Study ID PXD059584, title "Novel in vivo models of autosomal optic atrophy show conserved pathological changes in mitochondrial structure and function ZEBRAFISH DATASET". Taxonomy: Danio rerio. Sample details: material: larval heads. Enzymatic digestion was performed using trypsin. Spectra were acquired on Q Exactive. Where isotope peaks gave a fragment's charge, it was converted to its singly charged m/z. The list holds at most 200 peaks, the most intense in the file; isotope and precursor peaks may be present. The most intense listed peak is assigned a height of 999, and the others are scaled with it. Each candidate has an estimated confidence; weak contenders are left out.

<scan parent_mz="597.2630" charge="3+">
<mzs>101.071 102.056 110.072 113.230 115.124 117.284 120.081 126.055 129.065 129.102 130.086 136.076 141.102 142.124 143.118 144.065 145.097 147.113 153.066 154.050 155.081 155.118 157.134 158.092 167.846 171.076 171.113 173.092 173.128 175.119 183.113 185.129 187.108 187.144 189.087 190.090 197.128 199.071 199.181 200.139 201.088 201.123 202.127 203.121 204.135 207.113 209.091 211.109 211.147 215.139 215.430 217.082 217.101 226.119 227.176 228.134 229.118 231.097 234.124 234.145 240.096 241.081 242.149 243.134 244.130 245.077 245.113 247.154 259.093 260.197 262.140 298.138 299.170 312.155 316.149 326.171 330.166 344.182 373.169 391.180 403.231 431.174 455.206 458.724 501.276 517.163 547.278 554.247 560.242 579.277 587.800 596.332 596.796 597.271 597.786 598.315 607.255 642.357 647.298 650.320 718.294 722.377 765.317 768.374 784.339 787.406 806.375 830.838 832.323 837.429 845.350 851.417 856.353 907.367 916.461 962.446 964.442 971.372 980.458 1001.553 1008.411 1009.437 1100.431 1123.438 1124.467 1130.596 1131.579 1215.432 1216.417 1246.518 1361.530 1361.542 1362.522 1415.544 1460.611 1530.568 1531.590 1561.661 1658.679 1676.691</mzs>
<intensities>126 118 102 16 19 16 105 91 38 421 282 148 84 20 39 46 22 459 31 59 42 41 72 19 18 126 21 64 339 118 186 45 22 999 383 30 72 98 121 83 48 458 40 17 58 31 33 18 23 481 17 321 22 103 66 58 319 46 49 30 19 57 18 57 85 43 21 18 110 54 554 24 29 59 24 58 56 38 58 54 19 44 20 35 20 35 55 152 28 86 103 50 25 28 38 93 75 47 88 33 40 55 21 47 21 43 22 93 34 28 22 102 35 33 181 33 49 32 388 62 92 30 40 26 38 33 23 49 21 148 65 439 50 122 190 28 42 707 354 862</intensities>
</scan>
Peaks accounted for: y1 147.11; y2 262.14; y3 391.18; y4 554.25; y6 832.32; y9 1246.52; y10 1361.54; y11 1460.61; y12 1561.66; y13 1676.69; b2 229.12; b3 330.17; y1-H2O 129.10; y1-NH3 130.09; y2-H2O 244.13; y2-NH3 245.11; y3-H2O 373.17; y13-H2O 1658.68; b2-H2O 211.11; b3-H2O 312.16; b7-H2O 784.34; a2 201.12; int. DTV-H2O 298.14; int. DTV 316.15; int. DTVD 431.17; imm. E 102.06; imm. Y 136.08; a2 isotope 202.13
ID: IDTVDEERYDYEDK
Match probability: 99%
Could also be: nothing close
Chemical formula: C76H112N18O32 | Monoisotopic mass: 1788.7690 Da | Explained intensity: 42% | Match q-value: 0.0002 | From protein: Zgc:92233 (tnni1d, Q6DHL8) | Organism: Danio rerio | Precursor neutral mass: 1788.767 Da | Order not shown by the fragments: E6-R8, Y9-D10